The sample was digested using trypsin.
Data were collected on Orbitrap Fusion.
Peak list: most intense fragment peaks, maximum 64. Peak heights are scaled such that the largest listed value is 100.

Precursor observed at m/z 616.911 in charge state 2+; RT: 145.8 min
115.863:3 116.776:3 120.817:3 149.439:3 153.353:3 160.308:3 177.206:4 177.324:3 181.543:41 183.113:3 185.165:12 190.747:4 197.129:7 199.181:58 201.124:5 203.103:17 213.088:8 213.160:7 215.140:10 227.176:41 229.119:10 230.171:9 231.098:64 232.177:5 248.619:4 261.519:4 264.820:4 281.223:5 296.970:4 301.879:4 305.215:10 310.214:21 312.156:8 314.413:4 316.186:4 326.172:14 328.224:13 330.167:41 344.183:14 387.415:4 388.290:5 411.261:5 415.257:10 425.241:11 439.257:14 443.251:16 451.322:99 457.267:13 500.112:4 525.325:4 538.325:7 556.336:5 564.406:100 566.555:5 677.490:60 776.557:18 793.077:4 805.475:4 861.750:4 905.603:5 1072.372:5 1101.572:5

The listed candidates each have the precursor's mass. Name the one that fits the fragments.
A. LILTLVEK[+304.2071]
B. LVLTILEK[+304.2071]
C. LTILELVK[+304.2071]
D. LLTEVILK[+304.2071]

Answer: D, LLTEVILK[+304.2071].

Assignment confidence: 0.99
Fragment assignments: 185.17 [int VI-CO], 197.13 [int LT-H2O], 199.18 [a2], 201.12 [int EV-CO], 203.10 [int TE-CO], 213.09 [int TE-H2O], 213.16 [int VI], 215.14 [int LT], 227.18 [b2], 229.12 [int EV], 231.10 [int TE], 305.22 [cleaved tag], 310.21 [b3-H2O], 312.16 [int TEV-H2O], 326.17 [int LTE-H2O], 328.22 [b3], 330.17 [int TEV], 344.18 [int LTE], 439.26 [b4-H2O], 443.25 [int LTEV], 451.32 [y1], 457.27 [b4], 538.33 [b5-H2O], 556.34 [b5], 564.41 [y2], 677.49 [y3], 776.56 [y4], 905.60 [y5]